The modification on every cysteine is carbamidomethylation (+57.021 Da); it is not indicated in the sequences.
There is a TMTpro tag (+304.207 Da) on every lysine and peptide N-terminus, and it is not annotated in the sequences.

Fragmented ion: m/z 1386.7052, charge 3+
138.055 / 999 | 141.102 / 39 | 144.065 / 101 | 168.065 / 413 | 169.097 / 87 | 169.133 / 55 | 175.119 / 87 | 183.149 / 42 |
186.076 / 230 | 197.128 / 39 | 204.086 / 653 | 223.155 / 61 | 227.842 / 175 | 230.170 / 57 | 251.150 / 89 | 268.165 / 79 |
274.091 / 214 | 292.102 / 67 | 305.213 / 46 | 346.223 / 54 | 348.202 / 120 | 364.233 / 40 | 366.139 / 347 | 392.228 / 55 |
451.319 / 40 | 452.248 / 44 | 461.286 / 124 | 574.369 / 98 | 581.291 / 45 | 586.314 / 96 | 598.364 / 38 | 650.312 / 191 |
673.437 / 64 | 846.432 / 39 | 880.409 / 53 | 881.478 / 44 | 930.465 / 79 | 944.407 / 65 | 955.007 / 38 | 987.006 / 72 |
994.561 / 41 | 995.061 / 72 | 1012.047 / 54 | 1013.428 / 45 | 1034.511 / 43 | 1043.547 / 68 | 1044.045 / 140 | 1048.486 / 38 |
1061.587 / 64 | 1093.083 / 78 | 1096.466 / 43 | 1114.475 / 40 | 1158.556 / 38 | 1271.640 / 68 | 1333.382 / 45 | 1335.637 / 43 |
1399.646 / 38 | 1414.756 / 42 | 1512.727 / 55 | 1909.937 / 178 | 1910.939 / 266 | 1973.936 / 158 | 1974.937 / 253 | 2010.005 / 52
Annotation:
y1 175.12
y8 1048.49
y11 1335.64
y17 1973.94
b1 452.25
b2 581.29
b5 944.41
b10 1399.65
b11 1512.73
b14^2 930.47
b15^2 987.01
b16^2 1043.55
b17^2 1093.08
y5-CH4SO 598.36
y10-CH4SO 1158.56
y11-CH4SO 1271.64
y15-H2O^2 880.41
y17-CH4SO 1909.94
b3-H3PO4 650.31
b5-H3PO4 846.43
b6-H2O 1013.43
b7-H3PO4 1034.51
b7-H2O 1114.48
b11-H3PO4 1414.76
b14-H3PO4^2 881.48
b16-H3PO4^2 994.56
tag ion 305.21
b16-H3PO4^2+i 995.06
b16^2+i 1044.05
y17-CH4SO+i 1910.94
y17+i 1974.94
Proposed peptides:
- M[+15.9949]ES[+79.9663]PVSTPAVLPIHLLVPVVNNDISSPCEQIM[+15.9949]VR (probable)
Formula: C172[13C]7H299N44[15N]2O58PS3
Calculated mass: 4157.0937 Da
Error: +0.0 ppm
Intensity explained: 35%
Cleavages seen: 12 of 33
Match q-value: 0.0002
From protein: Zinc finger protein 609 (ZNF609, O15014)
Residues the ladder does not order: S3-V5, S6-V10, P12-H14, P18-D23, I24-S26, P27-V33

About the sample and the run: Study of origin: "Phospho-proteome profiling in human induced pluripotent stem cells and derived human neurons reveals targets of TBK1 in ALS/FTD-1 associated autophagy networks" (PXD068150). The analysed material came from Homo sapiens. Sample details: method: TMTpro 18-plex, Orbitrap HCD MS2. Enzyme: trypsin. The technique used to fragment the peptides was HCD.